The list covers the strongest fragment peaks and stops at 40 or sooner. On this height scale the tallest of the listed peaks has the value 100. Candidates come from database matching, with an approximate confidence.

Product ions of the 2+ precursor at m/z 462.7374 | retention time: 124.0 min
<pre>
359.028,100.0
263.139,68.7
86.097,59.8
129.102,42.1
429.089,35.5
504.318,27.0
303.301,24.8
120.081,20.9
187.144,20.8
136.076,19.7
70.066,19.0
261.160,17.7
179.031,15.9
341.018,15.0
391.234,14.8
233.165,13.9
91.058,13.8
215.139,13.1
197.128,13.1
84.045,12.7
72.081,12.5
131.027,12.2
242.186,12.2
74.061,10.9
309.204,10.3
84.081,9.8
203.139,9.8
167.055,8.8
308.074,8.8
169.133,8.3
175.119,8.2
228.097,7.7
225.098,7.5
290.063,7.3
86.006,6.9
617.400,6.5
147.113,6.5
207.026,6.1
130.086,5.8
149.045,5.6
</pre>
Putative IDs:
1. GC[+45.9877]TIIKPF (98%)
Formula: C42H69N9O10S2
Calculated monoisotopic mass: 923.4609 Da
Error: -0.7 ppm
Cleavages seen: 5 of 7
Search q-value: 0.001
Protein match: Targeting protein for Xklp2 (Tpx2, A2APB8)
Location: 302-309
Cleavage: one end was not made by the enzyme
Identified fragments:
<pre>
359.028,100.0 "none"
263.139,68.7 "y2"
86.097,59.8 "L/I immonium"
129.102,42.1 "none"
429.089,35.5 "none"
504.318,27.0 "y4"
303.301,24.8 "none"
120.081,20.9 "F immonium"
187.144,20.8 "none"
136.076,19.7 "none"
70.066,19.0 "P immonium"
261.160,17.7 "none"
179.031,15.9 "a2"
341.018,15.0 "none"
391.234,14.8 "y3"
233.165,13.9 "none"
91.058,13.8 "none"
215.139,13.1 "none"
197.128,13.1 "none"
84.045,12.7 "none"
72.081,12.5 "none"
131.027,12.2 "none"
242.186,12.2 "none"
74.061,10.9 "T immonium"
309.204,10.3 "y5 2+"
84.081,9.8 "K-NH3 immonium"
203.139,9.8 "none"
167.055,8.8 "none"
308.074,8.8 "b3"
169.133,8.3 "none"
175.119,8.2 "none"
228.097,7.7 "none"
225.098,7.5 "none"
290.063,7.3 "b3-H2O"
86.006,6.9 "none"
617.400,6.5 "y5"
147.113,6.5 "none"
207.026,6.1 "b2"
130.086,5.8 "none"
149.045,5.6 "none"
</pre>

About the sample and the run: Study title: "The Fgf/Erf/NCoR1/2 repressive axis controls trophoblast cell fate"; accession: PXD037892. Organism of origin: Mus musculus. Recorded for this sample: strain: TSGFP trophoblast stem cell line; material: trophoblast stem cells; genotype: Tbl1x-3xFlag overexpression; treatment: PD0325901; dose: 3 µM; extract: anti-FLAG co-immunoprecipitation of nuclear extract, on-bead digest; method: Q Exactive HF. The protease here was trypsin. Dissociation method: HCD.